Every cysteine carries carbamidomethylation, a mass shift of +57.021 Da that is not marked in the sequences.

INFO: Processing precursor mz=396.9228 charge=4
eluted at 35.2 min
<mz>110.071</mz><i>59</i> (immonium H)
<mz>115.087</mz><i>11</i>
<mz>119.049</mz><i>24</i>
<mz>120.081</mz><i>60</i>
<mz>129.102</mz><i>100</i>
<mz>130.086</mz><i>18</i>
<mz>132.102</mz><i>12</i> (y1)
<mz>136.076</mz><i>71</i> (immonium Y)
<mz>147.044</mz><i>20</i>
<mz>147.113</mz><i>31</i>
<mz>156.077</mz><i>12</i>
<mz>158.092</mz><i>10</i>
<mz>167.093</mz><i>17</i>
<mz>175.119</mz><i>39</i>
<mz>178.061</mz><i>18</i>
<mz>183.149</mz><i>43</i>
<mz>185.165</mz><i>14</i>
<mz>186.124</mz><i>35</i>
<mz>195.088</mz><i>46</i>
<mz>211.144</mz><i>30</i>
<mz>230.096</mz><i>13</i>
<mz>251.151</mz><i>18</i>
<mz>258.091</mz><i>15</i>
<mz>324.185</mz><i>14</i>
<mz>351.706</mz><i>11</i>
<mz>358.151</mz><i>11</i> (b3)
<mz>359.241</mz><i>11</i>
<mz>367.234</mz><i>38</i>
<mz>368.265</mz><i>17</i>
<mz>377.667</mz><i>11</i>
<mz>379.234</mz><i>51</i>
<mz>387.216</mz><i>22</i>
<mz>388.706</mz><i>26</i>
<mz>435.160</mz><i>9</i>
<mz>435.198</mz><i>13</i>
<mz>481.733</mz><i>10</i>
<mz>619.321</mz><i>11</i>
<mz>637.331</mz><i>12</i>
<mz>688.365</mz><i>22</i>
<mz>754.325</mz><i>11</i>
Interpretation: YGHPCPHCDGSGKI (prob. 60%)
Measured neutral mass: 1583.662 Da

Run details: Peptides were produced with trypsin as the protease. The measurements used Orbitrap Exploris 480 as the mass spectrometer and HCD for fragmentation.